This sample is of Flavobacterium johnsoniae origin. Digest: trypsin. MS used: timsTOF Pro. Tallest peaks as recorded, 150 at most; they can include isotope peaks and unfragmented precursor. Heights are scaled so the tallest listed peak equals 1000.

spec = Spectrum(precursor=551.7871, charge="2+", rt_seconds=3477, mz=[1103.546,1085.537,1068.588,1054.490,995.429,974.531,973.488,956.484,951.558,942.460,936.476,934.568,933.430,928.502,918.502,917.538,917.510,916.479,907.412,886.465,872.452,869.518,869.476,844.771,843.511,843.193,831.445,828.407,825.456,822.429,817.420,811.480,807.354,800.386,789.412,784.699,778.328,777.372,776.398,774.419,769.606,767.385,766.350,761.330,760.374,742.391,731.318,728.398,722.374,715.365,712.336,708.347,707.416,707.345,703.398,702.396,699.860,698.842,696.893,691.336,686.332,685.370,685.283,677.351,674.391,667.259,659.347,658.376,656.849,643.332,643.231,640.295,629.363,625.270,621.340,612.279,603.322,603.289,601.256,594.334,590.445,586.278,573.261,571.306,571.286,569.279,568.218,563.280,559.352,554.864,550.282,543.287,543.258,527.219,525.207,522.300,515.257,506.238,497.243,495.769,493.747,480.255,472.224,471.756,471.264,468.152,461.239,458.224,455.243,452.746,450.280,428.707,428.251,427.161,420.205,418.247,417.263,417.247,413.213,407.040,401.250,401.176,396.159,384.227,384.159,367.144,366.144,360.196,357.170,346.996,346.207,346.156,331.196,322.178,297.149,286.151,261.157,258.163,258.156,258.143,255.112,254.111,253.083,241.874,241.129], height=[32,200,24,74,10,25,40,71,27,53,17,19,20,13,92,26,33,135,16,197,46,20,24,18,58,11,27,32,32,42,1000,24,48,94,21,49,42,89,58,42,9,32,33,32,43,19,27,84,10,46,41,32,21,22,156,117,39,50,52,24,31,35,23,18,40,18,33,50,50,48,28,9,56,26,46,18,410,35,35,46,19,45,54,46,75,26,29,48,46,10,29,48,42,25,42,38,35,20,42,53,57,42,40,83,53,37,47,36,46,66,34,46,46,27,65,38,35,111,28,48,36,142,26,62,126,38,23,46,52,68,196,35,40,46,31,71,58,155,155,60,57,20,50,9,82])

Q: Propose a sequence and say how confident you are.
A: WVDVWAAQK
Chance of being right: 99%

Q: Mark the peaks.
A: 346.207 = y3 | 417.247 = y4 | 603.322 = y5 | 702.396 = y6 | 817.420 = y7 | 916.479 = y8 | 286.151 = b2 | 401.176 = b3 | 686.332 = b5 | 828.407 = b7 | 258.143 = y2-NH3 | 685.370 = y6-NH3 | 800.386 = y7-NH3 | 258.163 = a2 | 418.247 = y4 isotope

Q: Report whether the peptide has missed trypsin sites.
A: None.

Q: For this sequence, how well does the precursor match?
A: The calculated m/z equals 551.7876; accordingly, the error equals -1.0 ppm.